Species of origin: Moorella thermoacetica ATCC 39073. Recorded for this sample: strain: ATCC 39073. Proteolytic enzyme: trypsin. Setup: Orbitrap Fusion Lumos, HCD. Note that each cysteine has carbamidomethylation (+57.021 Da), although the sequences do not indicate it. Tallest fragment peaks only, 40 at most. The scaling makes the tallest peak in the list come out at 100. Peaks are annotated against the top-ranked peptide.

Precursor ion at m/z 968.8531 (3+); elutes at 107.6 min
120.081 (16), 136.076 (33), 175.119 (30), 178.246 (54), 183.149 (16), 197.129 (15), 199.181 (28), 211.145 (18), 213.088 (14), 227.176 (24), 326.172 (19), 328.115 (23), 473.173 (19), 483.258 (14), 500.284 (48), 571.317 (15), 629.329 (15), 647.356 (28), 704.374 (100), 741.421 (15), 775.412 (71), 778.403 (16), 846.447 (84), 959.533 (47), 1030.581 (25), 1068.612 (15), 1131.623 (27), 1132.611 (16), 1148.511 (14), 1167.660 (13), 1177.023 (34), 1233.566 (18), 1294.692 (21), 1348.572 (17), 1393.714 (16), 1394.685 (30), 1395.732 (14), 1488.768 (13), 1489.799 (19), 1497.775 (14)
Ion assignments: 120.081 imm(F), 136.076 imm(Y), 175.119 y1, 197.129 PV internal, 199.181 a2, 227.176 b2, 326.172 PVE internal, 483.258 y4-NH3, 500.284 y4, 571.317 b6, 629.329 y5-H2O, 647.356 y5, 704.374 y6, 741.421 b8, 775.412 y7, 846.447 y8, 959.533 y9, 1030.581 y10, 1068.612 b11, 1131.623 y11, 1167.660 b12, 1294.692 y12, 1497.775 b16
Peptide matches:
- IIASEGLGLDVVSGGELYTALAAGFPVER 0.99
Cleavages seen: 16 of 28; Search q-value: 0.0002; Measured neutral mass: 2903.537 Da; Residues the ladder does not order: A3-G6, L7-G8, L9-V11, S13-E16, P26-E28